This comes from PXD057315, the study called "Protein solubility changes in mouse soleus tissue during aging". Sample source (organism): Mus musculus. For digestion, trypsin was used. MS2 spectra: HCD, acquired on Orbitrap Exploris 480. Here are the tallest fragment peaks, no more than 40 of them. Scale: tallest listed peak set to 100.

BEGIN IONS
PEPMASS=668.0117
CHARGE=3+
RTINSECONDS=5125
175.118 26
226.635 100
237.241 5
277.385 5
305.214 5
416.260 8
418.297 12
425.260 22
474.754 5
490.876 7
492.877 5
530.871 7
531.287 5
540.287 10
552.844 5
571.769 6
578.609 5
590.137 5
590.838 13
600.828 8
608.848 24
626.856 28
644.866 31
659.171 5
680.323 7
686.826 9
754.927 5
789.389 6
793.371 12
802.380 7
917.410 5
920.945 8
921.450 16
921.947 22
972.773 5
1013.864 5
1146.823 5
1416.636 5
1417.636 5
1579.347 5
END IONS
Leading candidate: [+304.2071]-IPEGERVDFDDIHR
Match confidence: very likely
Other possibilities: nothing close
Modifications: a TMTpro tag on the N-terminus
Formula: C81[13C]7H137N23[15N]2O28
Theoretical neutral mass: 2001.0240 Da
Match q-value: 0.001
Organism: Mus musculus
Precursor neutral mass: 2001.013 Da
Annotation: 175.118 is y1 | 305.214 is tag ion | 418.297 is b1 | 425.260 is y3 | 540.287 is y4 | 600.828 is b8 2+ | 789.389 is b11 2+ | 802.380 is y6 | 917.410 is y7